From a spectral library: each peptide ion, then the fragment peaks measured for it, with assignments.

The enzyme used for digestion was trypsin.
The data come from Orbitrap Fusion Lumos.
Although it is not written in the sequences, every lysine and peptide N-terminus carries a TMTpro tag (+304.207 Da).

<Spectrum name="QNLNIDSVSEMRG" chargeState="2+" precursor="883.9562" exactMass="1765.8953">
<mass>208.351 215.114 217.082 226.814 226.830 230.170 232.140 232.177 233.187 271.122 305.215 306.159 322.242 330.705 332.159 343.160 346.155 363.181 371.157 387.725 405.279 418.298 433.274 444.268 459.235 468.742 487.197 492.221 493.267 495.256 502.296 508.341 519.322 531.383 544.218 545.299 547.316 562.227 579.258 585.827 621.427 632.407 654.439 660.401 678.324 689.417 690.318 720.386 735.339 746.442 747.343 757.420 760.450 765.356 774.444 775.437 846.441 863.355 874.950 875.442 880.382 887.528 985.525 993.466 1002.555 1066.448 1071.571 1089.590 1090.479 1107.509 1170.649 1188.651 1220.590 1230.595 1272.483 1275.686 1295.570 1317.608 1334.444 1334.638 1345.602 1386.724 1404.727 1445.671 1462.688 1534.731 1535.734 1537.740 1588.745 1590.733 1592.751 1594.762 1605.765 1607.766 1609.778 1611.784 1640.794</mass>
<i>11 38 13 70 76 87 16 27 19 24 70 13 17 13 18 17 58 298 13 31 75 24 239 26 29 33 24 36 22 19 15 24 30 16 19 16 128 29 67 20 14 74 14 127 44 21 17 23 18 15 32 14 20 999 207 25 69 30 132 368 110 93 45 91 247 17 37 61 25 152 26 52 83 15 14 29 12 36 18 236 17 24 41 26 64 36 42 118 57 55 82 155 452 570 513 989 63</i>
<ann>"" "y2-NH3" "internal-SE" "" "" "" "y2" "" "" "" "cleaved tag" "" "" "" "" "internal-NID" "y3-NH3" "y3" "" "" "a1" "" "b1" "" "" "" "" "y4" "" "" "" "" "a2" "" "" "" "b2" "y5-NH3" "y5" "" "" "a3" "" "b3" "y6" "" "" "" "" "" "y7-H2O" "b4-NH3" "" "y7" "b4" "" "b12(2+)" "y8-NH3" "parent-H2O(2+)" "parent-NH3(2+)" "y8" "b5" "b6-NH3" "y9" "b6" "" "b7-H2O" "b7" "y10-NH3" "y10" "b8-H2O" "b8" "y11" "" "" "b9" "" "y12-NH3" "" "y12" "" "b10-H2O" "b10" "" "" "" "" "" "" "" "" "" "" "" "" "" ""</ann>
</Spectrum>
Probability: 99%

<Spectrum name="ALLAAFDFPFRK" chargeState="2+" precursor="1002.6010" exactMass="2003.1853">
<mass>209.073 226.815 226.831 230.170 251.135 305.214 320.175 325.187 329.881 348.256 376.252 384.860 388.286 424.289 451.319 452.283 461.341 476.994 489.336 499.808 500.311 523.355 550.388 551.351 566.305 574.427 590.392 602.420 607.424 673.456 736.904 744.493 746.510 762.447 786.450 786.948 834.512 841.487 843.486 851.539 857.584 875.529 892.562 916.614 976.577 981.582 994.093 994.586 998.610 999.490 1006.591 1007.589 1019.570 1029.692 1084.556 1113.637 1114.640 1130.750 1146.686 1153.664 1154.656 1259.766 1260.705 1331.743 1332.740 1386.748 1402.782 1403.785 1415.786 1416.752 1439.712 1454.923 1455.899 1515.858 1516.863 1554.858 1572.892 1628.948 1629.952 1700.979 1773.029 1776.024 1832.042 1833.049 1844.063 1846.059 1848.074 1850.076</mass>
<i>18 255 138 73 19 88 17 34 18 70 337 18 29 25 199 224 50 20 279 52 90 25 64 310 40 22 17 191 24 166 21 100 378 25 52 100 47 19 33 120 20 59 23 47 70 66 37 220 632 35 159 167 20 22 22 41 49 34 75 20 37 76 71 67 131 33 103 191 19 19 20 50 23 50 149 24 30 72 117 36 33 72 58 100 346 263 388 999</i>
<ann>"" "" "" "" "" "cleaved tag" "" "" "" "a1" "b1" "" "" "" "y1" "" "a2" "" "b2" "" "" "" "" "" "" "a3" "y2-NH3" "b3" "y2" "b4" "" "b5" "" "" "" "" "y4-NH3" "" "" "y4" "" "" "" "" "" "y5-NH3" "parent-NH3(2+)" "" "y5" "" "b7" "b7 iso1" "" "" "" "y6" "y6 iso1" "" "" "b8" "" "" "y7" "y8" "" "" "y9" "" "" "" "" "" "" "y10" "" "" "" "y11" "y11 iso1" "" "" "" "" "" "" "" "" ""</ann>
</Spectrum>
Probability: 99%

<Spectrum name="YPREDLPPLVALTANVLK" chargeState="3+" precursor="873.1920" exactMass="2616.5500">
<mass>198.075 226.812 226.828 230.170 269.112 310.014 323.226 352.630 388.288 397.171 451.321 483.253 517.368 564.404 588.321 589.834 661.399 663.471 679.394 693.390 728.926 732.439 738.323 742.924 763.460 777.515 778.442 834.984 848.553 860.483 861.471 863.487 870.770 876.502 885.506 944.935 949.609 965.504 965.713 978.051 1005.699 1065.570 1078.587 1223.697 1232.225 1431.279 1555.879 2229.722</mass>
<i>119 430 754 87 189 74 87 71 179 139 405 210 86 488 172 105 110 88 127 406 71 101 76 594 383 189 999 267 177 81 82 109 67 216 188 73 106 100 77 118 72 127 134 84 101 80 77 84</i>
<ann>"" "" "" "" "" "" "" "" "" "" "y1" "b5(2+)" "" "y2" "b7(2+)" "" "" "y3" "" "b9(2+)" "" "" "" "b10(2+)" "" "y4" "b11(2+)" "b12(2+)" "y5" "" "" "" "" "b13-H2O(2+)" "b13(2+)" "" "y6" "b5" "" "b15(2+)" "" "" "b6" "" "" "" "b11" ""</ann>
</Spectrum>
Probability: 99%

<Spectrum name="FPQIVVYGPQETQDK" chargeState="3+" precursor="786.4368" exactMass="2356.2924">
<mass>115.087 136.076 226.118 226.132 226.813 226.828 230.170 235.144 258.108 283.140 283.684 305.213 320.159 325.204 335.170 339.201 355.160 388.289 395.742 412.182 424.288 438.271 445.276 451.281 451.319 452.283 517.775 538.352 549.334 557.785 566.347 566.794 575.305 588.380 603.818 604.318 637.420 649.398 676.395 677.393 694.405 699.294 724.453 730.482 762.483 789.477 790.478 795.453 825.498 829.543 886.567 889.546 906.483 924.495 988.614 1017.614 1035.526 1052.554 1118.653 1149.607 1151.684 1188.614 1206.628 1208.700 1352.677 1369.690 2187.057</mass>
<i>44 42 247 24 100 181 46 22 23 48 80 101 32 56 33 371 138 59 412 66 81 38 244 35 429 751 36 110 40 36 386 82 165 60 23 23 44 26 41 999 295 26 43 89 124 33 684 413 70 48 58 440 57 199 308 24 51 37 20 135 86 32 138 73 34 77 18</i>
<ann>"" "Imm-Y" "internal-PQ" "" "" "" "" "" "internal-QE" "internal-GPQ" "" "cleaved tag" "internal-VYG" "" "" "internal-PQI" "internal-PQE" "" "" "internal-GPQE" "a1" "internal-PQIV" "" "" "y1" "b1" "y6-H2O(2+)" "" "b2" "" "y2" "y7-NH3(2+)" "y7(2+)" "" "y8(2+)" "y8(2+) iso1" "" "a3" "y3-H2O" "b3" "y3" "internal-PQETQD" "" "" "a4" "" "b4" "y4" "" "" "" "b5" "y5-H2O" "y5" "b6" "" "y6-NH3" "y6" "" "y7" "b7" "y8-H2O" "y8" "b8" "" "y9" ""</ann>
</Spectrum>
Probability: 99%